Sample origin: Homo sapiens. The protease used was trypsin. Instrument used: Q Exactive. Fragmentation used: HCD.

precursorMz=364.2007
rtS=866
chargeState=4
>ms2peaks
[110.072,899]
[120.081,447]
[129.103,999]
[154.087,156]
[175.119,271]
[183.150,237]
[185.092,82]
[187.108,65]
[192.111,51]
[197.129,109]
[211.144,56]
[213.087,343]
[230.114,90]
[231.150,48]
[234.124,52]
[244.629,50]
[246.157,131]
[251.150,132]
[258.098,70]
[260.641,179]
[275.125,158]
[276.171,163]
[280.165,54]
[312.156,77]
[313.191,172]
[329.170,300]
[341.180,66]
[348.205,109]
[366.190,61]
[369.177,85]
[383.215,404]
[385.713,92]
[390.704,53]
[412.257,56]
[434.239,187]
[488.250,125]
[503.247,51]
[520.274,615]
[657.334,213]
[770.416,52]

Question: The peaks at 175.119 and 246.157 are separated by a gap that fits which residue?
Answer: The gap is 71.038, which matches alanine (A), residue mass 71.037.

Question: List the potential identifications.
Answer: FKPDVPLHHHAR - firm

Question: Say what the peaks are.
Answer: y1 (175.12), y2 (246.16), y3 (383.22), y3++ (192.11), y4 (520.27), y4++ (260.64), y5 (657.33), y5++ (329.17), y6 (770.42), y6++ (385.71), y7++ (434.24), b2 (276.17), b4 (488.25), b4++ (244.63), y3-NH3 (366.19), y4-NH3 (503.25), int. PL-CO (183.15), int. PD-CO (185.09), int. VP (197.13), int. PL (211.14), int. PD (213.09), int. LH (251.15), int. HH (275.13), int. PDV (312.16), int. KPD (341.18), int. PLH (348.21), imm. H (110.07), imm. F (120.08)

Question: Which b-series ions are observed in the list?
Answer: b2 and b4.

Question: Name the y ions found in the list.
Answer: y1, y2, y3, y4, y5, y6 and y7.

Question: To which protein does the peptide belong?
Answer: Intermembrane lipid transfer protein VPS13A (VPS13A, Q96RL7), residues 317 to 328.